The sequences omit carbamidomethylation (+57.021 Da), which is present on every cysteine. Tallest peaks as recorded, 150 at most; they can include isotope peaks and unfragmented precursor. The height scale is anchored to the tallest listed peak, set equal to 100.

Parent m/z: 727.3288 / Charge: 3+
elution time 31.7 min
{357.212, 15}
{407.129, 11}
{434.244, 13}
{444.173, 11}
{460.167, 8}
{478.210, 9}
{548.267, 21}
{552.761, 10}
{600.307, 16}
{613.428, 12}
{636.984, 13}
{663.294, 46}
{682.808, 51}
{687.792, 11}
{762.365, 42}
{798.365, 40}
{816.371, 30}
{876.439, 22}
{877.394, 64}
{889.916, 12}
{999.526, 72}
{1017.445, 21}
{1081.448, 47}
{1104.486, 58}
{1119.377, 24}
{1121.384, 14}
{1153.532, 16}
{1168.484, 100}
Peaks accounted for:
548.267 → y5
663.294 → y6
762.365 → y7
877.394 → y8
1081.448 → y10
1168.484 → y11
682.808 → y13²⁺
357.212 → b4
600.307 → b6
816.371 → b8
1017.445 → y10-CH4SO
1104.486 → y11-CH4SO
798.365 → b8-H2O
444.173 → int(AQDE)
460.167 → int(QDES)
Peptide: TAIAQDESPVSGM[+15.9949]DVDNTADK
Confidence: fairly high
Modified residues: oxidation on M13
Formula: C87H142N24O39S
Calculated mass: 2178.9587 Da
Share of listed intensity explained: 71%
Cleavages seen: 9 of 20
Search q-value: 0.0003
Observed mass: 2178.965 Da
Stretches of unproven order: T1-A4, Q5-D6, E7-S8, P9-V10, G12-M13, N17-K21

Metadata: Sample species: Arabidopsis thaliana. The sample: strain: Col-0; time: 2.5 weeks growth; medium: soil, 16 hour photoperiod. Digestion of the proteins employed trypsin. Recorded on Q Exactive.